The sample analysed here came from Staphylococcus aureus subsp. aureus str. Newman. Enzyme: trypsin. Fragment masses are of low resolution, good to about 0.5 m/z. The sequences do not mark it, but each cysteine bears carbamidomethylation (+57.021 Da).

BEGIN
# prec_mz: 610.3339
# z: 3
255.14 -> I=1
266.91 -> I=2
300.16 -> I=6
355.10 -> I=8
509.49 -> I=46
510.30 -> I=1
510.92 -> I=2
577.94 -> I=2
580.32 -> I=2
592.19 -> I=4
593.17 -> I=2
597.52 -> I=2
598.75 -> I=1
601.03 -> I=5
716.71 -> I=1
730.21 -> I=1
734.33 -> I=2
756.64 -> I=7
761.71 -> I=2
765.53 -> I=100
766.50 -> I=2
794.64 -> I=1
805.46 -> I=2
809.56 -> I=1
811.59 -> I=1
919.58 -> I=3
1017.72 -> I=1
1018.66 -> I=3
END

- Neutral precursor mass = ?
  1827.980 Da, from (m/z − 1.00728) × 3.

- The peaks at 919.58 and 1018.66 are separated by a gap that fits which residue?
  The residue matching the gap of 99.08 is valine (V), residue mass 99.07.

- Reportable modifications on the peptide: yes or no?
  Yes, the following: a heavy SILAC label on K2 and a heavy SILAC label on K17.

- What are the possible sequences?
  YK[Label:13C(6)15N(2)]PTVTIVNAENAAHGK[Label:13C(6)15N(2)]
Chance of being right: 0.99
Alternatives: none in contention

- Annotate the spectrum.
  b2 300.16
y10^2+ 509.49
b5-NH3 580.32
y15-H2O^2+ 756.64
y15^2+ 765.53
y8 805.46
y9 919.58
y10 1018.66

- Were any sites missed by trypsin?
  Count: 0.